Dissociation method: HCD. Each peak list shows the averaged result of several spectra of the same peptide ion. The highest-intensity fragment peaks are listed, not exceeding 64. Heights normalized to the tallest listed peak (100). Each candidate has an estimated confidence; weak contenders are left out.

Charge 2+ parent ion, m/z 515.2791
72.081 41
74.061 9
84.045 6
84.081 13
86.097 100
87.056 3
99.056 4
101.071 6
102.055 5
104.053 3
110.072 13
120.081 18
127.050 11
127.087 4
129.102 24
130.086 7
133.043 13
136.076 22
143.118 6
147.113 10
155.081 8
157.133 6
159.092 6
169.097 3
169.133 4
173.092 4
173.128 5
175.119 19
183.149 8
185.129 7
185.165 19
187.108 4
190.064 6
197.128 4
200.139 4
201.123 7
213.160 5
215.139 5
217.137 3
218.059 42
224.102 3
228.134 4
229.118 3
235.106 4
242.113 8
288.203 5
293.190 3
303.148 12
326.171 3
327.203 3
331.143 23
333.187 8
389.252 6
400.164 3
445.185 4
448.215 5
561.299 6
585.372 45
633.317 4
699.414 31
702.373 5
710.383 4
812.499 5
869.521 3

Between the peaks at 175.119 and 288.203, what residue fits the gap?
The gap comes to 113.084. The residue that fits is leucine or isoleucine (L/I), residue mass 113.084.

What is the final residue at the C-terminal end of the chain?
Arginine, R.

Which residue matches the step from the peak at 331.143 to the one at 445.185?
Between the peaks lies a gap of 114.042, matching asparagine (N), for which the residue mass is 114.043.

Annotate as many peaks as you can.
175.119 y1 +R
288.203 y2 +L
389.252 y3 +T
585.372 y5 +PV
293.190 y5 2+
699.414 y6 +N
812.499 y7 +I
869.521 y8 +G
218.059 b2 +C(cam)G
331.143 b3 +I
445.185 b4 +N
133.043 a1
190.064 a2
303.148 a3
169.133 internal PV-CO
173.128 internal VT-CO
197.128 internal PV
200.139 internal IN-CO
201.123 internal VT
215.139 internal TL
228.134 internal IN
72.081 imm(V)
74.061 imm(T)
86.097 imm(L/I)
87.056 imm(N)

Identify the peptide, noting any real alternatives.
C(cam)GINPVTLR
P(correct): 99%
Other possibilities: none close

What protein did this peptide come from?
HTH-type transcriptional repressor BluR (bluR, P75989), residues 13 to 21.